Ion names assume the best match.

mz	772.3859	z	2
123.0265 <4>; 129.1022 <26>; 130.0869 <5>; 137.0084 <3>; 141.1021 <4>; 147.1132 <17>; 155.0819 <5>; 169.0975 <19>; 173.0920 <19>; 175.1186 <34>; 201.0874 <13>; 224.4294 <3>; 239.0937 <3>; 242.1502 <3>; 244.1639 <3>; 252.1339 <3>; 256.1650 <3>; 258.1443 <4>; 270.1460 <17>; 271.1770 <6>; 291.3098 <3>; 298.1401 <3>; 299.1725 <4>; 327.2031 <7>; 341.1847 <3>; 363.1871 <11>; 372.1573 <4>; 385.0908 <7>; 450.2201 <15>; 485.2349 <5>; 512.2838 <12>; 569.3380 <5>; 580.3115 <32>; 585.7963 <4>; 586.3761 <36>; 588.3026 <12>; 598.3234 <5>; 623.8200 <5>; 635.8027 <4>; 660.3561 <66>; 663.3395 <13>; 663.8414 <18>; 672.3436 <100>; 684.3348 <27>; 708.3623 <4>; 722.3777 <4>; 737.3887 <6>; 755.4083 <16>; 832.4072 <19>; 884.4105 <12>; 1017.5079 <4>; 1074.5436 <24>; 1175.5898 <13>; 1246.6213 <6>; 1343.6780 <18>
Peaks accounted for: 147.1132 (y1), 363.1871 (y3), 450.2201 (y4), 660.3561 (y6), 832.4072 (y8), 1074.5436 (y11), 1175.5898 (y12), 588.3026 (y12++), 1246.6213 (y13), 623.8200 (y13++), 1343.6780 (y14), 672.3436 (y14++), 201.0874 (b2), 298.1401 (b3), 884.4105 (b10), 129.1022 (y1-H2O), 130.0869 (y1-NH3), 258.1443 (y2-H2O), 663.3395 (y14-H2O++), 173.0920 (a2), 270.1460 (a3), 141.1021 (internal PA-CO), 169.0975 (internal PA), 512.2838 (internal PATGGK), 663.8414 (y14-H2O++ isotope)
Interpretation: AEPATGGKGDPLSSEK (near certain, 99%)
Modified residues: none
Bonds covered: 9 of 15
Source protein: G protein-regulated inducer of neurite outgrowth 1 (GPRIN1, H9FPJ5)
Protein's organism: Macaca mulatta
Observed mass: 1542.757 Da

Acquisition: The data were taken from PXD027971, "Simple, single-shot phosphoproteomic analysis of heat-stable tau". Species listed for the study: Macaca mulatta and Rattus norvegicus. Recorded for this sample: material: dorsolateral prefrontal cortex; time: 25.3 years of age; age group: aged; extract: heat-stable fraction, total lysate (unenriched). Digestion of the proteins employed trypsin. The instrument used was Q Exactive.